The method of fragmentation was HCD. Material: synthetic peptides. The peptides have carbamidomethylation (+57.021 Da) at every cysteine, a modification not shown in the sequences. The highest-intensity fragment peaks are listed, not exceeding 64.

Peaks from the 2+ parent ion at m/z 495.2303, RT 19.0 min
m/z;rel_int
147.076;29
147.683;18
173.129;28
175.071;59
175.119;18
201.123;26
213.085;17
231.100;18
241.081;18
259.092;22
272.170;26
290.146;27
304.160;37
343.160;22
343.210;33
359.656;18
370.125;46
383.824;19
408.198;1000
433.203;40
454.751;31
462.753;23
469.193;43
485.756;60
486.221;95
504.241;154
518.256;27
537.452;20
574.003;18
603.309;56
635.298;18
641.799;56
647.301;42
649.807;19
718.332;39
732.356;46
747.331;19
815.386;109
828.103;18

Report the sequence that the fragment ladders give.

Precursor neutral mass is 988.446 Da (m/z 495.2303, charge state 2+).

y ions, from the C-terminus, starting at water plus a proton (19.018):
y1 175.119: +156.101 = R
y2 304.160: +129.041 = E
y3 433.203: +129.043 = E
y4 504.241: +71.038 = A
y5 603.309: +99.068 = V
y6 732.356: +129.047 = E
What is left from the last y ion to MH+: 257.10 = a gap, perhaps A + W, or C(+57.02) + P, or E + Q

So far the sequence reads {257.10}EVAEER, with masses in place of the unread parts.

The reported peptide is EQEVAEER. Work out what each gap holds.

EQ accounts for the 257.10 gap (calc. 257.101).
Calculated mass 988.446 Da; observed 988.446 Da.

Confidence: 0.98
Fragment annotation:
175.119  y1
241.081  b2-NH3
304.160  y2
370.125  b3-NH3
433.203  y3
469.193  b4-NH3
486.221  b4
504.241  y4
603.309  y5
732.356  y6